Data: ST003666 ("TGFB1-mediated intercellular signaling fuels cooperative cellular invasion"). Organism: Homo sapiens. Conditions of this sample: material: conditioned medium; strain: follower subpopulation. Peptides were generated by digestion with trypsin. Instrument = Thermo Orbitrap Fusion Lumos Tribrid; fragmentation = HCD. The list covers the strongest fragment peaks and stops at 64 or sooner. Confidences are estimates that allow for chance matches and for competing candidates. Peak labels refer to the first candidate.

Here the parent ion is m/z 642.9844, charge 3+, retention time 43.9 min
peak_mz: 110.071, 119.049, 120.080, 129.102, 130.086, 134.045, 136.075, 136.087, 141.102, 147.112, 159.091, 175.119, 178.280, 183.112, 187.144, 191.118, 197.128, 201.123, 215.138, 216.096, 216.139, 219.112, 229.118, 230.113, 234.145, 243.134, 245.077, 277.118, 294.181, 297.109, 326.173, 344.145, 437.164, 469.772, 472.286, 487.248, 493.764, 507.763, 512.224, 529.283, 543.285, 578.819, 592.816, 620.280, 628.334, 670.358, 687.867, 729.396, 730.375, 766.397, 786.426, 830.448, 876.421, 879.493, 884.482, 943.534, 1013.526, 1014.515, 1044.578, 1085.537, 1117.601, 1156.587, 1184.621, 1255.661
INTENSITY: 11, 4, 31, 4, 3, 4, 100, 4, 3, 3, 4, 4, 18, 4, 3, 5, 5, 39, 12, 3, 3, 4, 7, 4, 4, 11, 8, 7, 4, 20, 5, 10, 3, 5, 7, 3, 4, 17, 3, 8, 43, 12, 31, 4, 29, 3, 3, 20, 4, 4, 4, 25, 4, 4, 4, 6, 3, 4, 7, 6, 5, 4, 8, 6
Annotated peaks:
y1: 134.045
y2: 297.109
b2: 243.134
b6: 729.396
b7: 786.426
b9: 1014.515
b9²⁺: 507.763
b10²⁺: 543.285
b11: 1184.621
b11²⁺: 592.816
b12: 1255.661
b12²⁺: 628.334
b14²⁺: 766.397
a2: 215.138
int(AF-CO): 191.118
int(EV-CO): 201.123
int(AF): 219.112
int(EV): 229.118
int(FE): 277.118
Imm-H: 110.071
Imm-F: 120.080
Imm-Y: 136.075
Possible identities: {"LELVHHGPMAVAFEVYD": "very strong, 99%"}
Modified residues: none
Chemical formula: C89H131N21O25S
Calculated mass: 1925.9346 Da
Share of listed intensity explained: 65%
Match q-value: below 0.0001
Protein's organism: Homo sapiens
Residues whose order the peaks leave open: L1-E2, L3-H6, P8-M9, F13-E14